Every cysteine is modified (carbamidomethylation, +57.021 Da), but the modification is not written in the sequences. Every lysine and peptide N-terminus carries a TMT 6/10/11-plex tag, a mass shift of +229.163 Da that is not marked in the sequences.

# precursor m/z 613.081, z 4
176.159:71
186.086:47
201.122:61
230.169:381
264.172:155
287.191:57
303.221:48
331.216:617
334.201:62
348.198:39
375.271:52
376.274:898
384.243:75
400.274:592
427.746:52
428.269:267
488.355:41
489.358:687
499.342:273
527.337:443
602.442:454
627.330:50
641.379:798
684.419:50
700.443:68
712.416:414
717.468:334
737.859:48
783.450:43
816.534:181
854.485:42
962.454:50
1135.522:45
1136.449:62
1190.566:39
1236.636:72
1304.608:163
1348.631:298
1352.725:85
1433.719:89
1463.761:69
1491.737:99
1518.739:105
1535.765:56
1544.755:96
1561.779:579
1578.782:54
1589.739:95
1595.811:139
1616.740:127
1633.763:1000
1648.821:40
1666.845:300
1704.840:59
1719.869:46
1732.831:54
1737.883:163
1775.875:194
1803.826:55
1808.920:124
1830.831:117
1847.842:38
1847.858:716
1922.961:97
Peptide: TPVNAAANEVNIGDVDLLK, carrying a calcium ion in place of two protons (+37.947 Da) at an undetermined site
Conf.: fairly high
Protein: MACPF domain-containing protein (NEMVEDRAFT_v1g196263, A7RF41)
Residues: 944-962
Protein's organism: Nematostella vectensis
Precursor neutral mass: 2448.295 Da
Fragment assignments: 186.086 (internal NA), 230.169 (tag ion), 303.221 (a1), 331.216 (b1), 376.274 (y1), 400.274 (a2), 428.269 (b2), 489.358 (y2), 499.342 (a3), 527.337 (b3), 602.442 (y3), 641.379 (b4), 684.419 (a5), 700.443 (y4-NH3), 712.416 (b5), 717.468 (y4), 783.450 (b6), 816.534 (y5), 854.485 (b7), 1135.522 (b9), 1348.631 (b11), 1463.761 (y11-H2O), 1518.739 (b13), 1578.782 (y12-NH3), 1595.811 (y12), 1616.740 (b14-NH3), 1633.763 (b14), 1648.821 (y13-H2O), 1666.845 (y13), 1704.840 (a15), 1719.869 (y14-H2O), 1732.831 (b15), 1737.883 (y14), 1808.920 (y15), 1830.831 (b16-NH3), 1847.858 (b16), 1922.961 (y16)

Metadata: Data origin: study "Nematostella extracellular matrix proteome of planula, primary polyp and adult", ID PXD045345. Sample origin: Nematostella vectensis. Cleavage enzyme: trypsin. Acquisition was done on Q Exactive.